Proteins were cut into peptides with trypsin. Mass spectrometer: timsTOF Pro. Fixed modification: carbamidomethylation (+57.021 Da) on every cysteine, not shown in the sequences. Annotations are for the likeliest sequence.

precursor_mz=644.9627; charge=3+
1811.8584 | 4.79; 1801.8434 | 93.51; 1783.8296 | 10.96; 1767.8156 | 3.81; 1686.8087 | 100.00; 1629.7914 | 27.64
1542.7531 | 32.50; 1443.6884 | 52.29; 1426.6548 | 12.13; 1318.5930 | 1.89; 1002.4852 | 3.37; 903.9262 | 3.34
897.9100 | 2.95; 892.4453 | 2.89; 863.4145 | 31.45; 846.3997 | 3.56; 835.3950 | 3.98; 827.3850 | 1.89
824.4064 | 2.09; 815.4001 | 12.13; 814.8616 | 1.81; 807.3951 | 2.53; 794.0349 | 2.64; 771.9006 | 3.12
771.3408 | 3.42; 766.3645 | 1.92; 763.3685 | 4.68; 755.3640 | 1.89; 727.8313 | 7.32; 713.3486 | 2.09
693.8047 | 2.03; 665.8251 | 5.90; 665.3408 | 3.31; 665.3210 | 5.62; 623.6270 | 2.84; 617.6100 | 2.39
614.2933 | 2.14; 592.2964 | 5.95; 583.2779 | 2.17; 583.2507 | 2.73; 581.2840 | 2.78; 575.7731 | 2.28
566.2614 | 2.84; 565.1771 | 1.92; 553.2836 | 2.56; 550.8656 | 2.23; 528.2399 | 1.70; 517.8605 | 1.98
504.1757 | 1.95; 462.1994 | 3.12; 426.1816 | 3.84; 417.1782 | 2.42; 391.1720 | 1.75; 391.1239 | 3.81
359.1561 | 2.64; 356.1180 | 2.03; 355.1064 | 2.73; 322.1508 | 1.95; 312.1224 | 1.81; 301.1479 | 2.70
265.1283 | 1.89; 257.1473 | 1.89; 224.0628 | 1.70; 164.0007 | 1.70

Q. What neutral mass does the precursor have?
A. Using (m/z − 1.00728) × 3, the mass is 1931.866 Da.

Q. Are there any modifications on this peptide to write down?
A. No, nothing to report.

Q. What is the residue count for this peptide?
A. Peptide length = 15 residues.

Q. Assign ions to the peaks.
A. 766.3645 is y5, 863.4145 is y6, 665.3210 is y9(2+), 1443.6884 is y10, 1542.7531 is y11, 1629.7914 is y12, 815.4001 is y12(2+), 1686.8087 is y13, 1801.8434 is y14, 391.1239 is b4, 846.3997 is y6-NH3, 1002.4852 is y7-NH3, 583.2779 is y8-NH3(2+), 1426.6548 is y10-NH3, 763.3685 is y11-NH3(2+), 835.3950 is y13-NH3(2+), 1783.8296 is y14-H2O, 301.1479 is int(SVN), 359.1561 is int(DGSV), 581.2840 is int(NFYR), 665.8251 is y9(2+) M+1

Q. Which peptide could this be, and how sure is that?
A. MDGSVNFYRPWNQYR
Certainty: high, 99%

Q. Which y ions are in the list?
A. y5, y6, y9, y10, y11, y12, y13 and y14.